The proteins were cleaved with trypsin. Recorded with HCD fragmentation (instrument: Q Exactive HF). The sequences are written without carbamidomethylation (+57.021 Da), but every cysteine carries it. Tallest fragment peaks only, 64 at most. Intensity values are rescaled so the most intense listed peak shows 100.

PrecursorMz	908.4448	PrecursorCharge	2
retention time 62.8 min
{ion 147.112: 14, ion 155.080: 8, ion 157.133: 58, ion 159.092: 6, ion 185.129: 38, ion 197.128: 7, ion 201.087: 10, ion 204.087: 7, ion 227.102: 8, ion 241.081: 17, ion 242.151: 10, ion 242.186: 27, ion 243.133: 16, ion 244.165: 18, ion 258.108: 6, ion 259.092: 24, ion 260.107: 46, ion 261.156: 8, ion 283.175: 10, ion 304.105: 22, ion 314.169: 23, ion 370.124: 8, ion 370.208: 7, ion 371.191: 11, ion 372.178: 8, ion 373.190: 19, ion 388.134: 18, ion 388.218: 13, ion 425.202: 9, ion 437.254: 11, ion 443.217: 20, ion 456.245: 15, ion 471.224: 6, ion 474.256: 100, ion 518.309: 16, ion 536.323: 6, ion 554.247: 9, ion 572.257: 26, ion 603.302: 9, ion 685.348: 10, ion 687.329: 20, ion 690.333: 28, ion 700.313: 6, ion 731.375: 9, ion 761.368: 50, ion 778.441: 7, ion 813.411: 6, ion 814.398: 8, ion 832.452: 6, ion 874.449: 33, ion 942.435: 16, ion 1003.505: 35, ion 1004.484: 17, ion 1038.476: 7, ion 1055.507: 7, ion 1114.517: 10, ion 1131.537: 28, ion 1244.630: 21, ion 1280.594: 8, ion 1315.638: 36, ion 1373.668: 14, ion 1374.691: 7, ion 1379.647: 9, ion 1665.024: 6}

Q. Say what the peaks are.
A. {"474.256": "y4", "157.133": "a2", "761.368": "y7", "185.129": "b2", "1003.505": "y9", "874.449": "y8", "690.333": "y6", "1131.537": "y10", "572.257": "b5", "259.092": "int. EE", "314.169": "b3", "1244.630": "y11", "443.217": "b4", "388.134": "int. EEE", "241.081": "int. EE-H2O", "942.435": "b8", "243.133": "int. IE", "456.245": "y4-H2O", "147.112": "y1", "1373.668": "y12", "371.191": "int. ELQ", "1114.517": "y10-NH3", "685.348": "b6", "242.151": "int. LQ", "603.302": "y5", "554.247": "b5-H2O", "425.202": "b4-H2O", "227.102": "int. EP", "372.178": "int. IEE", "370.124": "int. EEE-H2O", "1055.507": "b9", "258.108": "int. QE", "813.411": "b7"}

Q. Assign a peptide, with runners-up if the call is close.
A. AIEEELQEIASEPTEK
Probability correct: 0.99
Close rivals: nothing close

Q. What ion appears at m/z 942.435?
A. At m/z 942.435 the ion is b8, which denotes the first 8 residues (AIEEELQE), charge 1+.

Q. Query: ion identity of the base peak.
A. m/z 474.256 is y4: the last 4 residues (PTEK), charge 1+.

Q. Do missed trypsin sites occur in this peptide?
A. No, none.

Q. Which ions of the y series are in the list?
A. y1, y4, y5, y6, y7, y8, y9, y10, y11 and y12.